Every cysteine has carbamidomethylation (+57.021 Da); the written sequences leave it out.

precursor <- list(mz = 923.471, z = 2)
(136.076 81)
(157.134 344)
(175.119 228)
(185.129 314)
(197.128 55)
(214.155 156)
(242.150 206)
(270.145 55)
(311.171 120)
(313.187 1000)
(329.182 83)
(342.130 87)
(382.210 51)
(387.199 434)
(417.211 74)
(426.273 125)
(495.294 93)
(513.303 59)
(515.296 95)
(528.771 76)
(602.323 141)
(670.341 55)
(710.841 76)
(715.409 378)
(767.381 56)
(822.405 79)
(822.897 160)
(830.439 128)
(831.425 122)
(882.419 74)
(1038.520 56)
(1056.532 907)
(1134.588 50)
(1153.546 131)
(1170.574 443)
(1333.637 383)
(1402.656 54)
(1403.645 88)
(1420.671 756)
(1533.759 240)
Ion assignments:
| m/z | ion |
|---|---|
| 313.187 | b3 |
| 1056.532 | y9 |
| 1420.671 | y12 |
| 1170.574 | y10 |
| 387.199 | y3 |
| 1333.637 | y11 |
| 715.409 | y6 |
| 157.134 | a2 |
| 185.129 | b2 |
| 1533.759 | y13 |
| 175.119 | y1 |
| 242.150 | int. IQ |
| 822.897 | y14-NH3(2+) |
| 214.155 | int. IQ-CO |
| 602.323 | y5 |
| 1153.546 | y10-NH3 |
| 830.439 | y7 |
| 426.273 | b4 |
| 311.171 | int. QIS-H2O |
| 515.296 | y4 |
| 495.294 | b5-H2O |
| 1403.645 | y12-NH3 |
| 342.130 | int. PED |
| 329.182 | int. QIS |
| 136.076 | imm(Y) |
| 822.405 | y14-H2O(2+) |
| 528.771 | y9(2+) |
| 710.841 | y12(2+) |
| 513.303 | b5 |
| 767.381 | y13(2+) |
| 1038.520 | y9-H2O |
| 670.341 | int. PEDLSK |
| 1402.656 | y12-H2O |
Sequence: AIQISYNPEDLSKPDR
Confidence in the match: 99%
Elemental formula: C80H128N22O28
Calculated mass: 1844.9268 Da
Residues the ladder does not order: A1-I2, P8-E9, P14-D15

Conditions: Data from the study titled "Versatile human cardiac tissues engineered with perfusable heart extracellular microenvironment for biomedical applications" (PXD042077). Sample: Sus scrofa domesticus. Porcine hearts decellularized and processed to ECM hydrogel; bottom-up proteomics digestion; LC-MS/MS on Q Exactive HF. Sample conditions: material: decellularized heart extracellular matrix hydrogel. Proteins were subjected to digestion with trypsin. Fragmentation: HCD; instrument: Q Exactive HF.